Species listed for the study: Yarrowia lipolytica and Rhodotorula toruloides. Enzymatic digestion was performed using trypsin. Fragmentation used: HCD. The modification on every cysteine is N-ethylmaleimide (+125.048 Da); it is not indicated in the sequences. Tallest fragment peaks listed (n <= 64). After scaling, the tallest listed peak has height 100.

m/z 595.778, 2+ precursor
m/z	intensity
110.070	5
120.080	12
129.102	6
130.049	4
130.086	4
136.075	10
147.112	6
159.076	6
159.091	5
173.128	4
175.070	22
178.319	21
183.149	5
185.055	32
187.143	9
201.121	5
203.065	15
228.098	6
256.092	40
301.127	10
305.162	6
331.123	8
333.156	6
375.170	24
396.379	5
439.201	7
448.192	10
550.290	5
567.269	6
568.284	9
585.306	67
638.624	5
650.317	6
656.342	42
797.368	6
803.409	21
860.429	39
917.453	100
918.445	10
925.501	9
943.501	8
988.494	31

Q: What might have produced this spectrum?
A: DSAGGFAPLCK (99%)

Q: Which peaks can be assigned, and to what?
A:
* 917.453 = y8+
* 585.306 = y4+
* 656.342 = y5+
* 256.092 = b3-H2O+
* 860.429 = y7+
* 185.055 = b2-H2O+
* 988.494 = y9+
* 375.170 = y2+
* 175.070 = a2+
* 803.409 = y6+
* 203.065 = b2+
* 120.080 = imm F
* 568.284 = y4-NH3+
* 331.123 = b4+
* 439.201 = internal PLC
* 333.156 = internal AGGF
* 147.112 = y1+
* 159.076 = internal SA
* 129.102 = y1-H2O+
* 130.086 = y1-NH3+